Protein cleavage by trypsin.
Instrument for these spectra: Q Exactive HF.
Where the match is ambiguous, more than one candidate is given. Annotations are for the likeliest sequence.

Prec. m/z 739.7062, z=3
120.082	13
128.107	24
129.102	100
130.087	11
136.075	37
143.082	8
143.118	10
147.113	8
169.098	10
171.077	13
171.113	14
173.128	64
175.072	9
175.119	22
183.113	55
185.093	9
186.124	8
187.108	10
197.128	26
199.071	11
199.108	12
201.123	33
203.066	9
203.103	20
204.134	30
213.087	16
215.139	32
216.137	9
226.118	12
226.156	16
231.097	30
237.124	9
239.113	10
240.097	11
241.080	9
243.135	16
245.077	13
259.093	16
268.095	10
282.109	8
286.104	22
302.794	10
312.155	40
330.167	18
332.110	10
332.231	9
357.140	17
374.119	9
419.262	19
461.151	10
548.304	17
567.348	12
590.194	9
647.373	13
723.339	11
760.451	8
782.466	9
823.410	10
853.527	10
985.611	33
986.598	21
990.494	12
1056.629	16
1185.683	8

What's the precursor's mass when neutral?
The m/z less the proton mass (1.00728), all multiplied by 3, is 2216.097 Da.

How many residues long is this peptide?
20 residues long.

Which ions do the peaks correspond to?
| m/z | ion |
|---|---|
| 129.10 | y1-H2O |
| 130.09 | y1-NH3 |
| 147.11 | y1 |
| 173.13 | a2 |
| 183.11 | b2-H2O |
| 186.12 | y2-H2O |
| 187.11 | y2-NH3 |
| 201.12 | b2 |
| 204.13 | y2 |
| 312.16 | b3-H2O |
| 330.17 | b3 |
| 332.11 | internal ESD |
| 332.23 | y3 |
| 374.12 | internal DEE |
| 419.26 | y4 |
| 461.15 | internal ESDE |
| 548.30 | y5 |
| 567.35 | internal PKLVE |
| 647.37 | y6 |
| 760.45 | y7 |
| 823.41 | y15++ |
| 985.61 | y9 |
| 1056.63 | y10 |
| 1185.68 | y11 |

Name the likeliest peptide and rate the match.
VTEIESDEEEAPKLVESKGK
Confidence: 99%
Other possibilities: n/a

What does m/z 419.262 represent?
Peak m/z 419.262 -> y4: the last 4 residues (SKGK), charge 1+.

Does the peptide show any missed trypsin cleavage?
Missed cleavages: 2; C-terminal to K13 and K18.

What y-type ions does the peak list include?
y1, y2, y3, y4, y5, y6, y7, y9, y10, y11 and y15.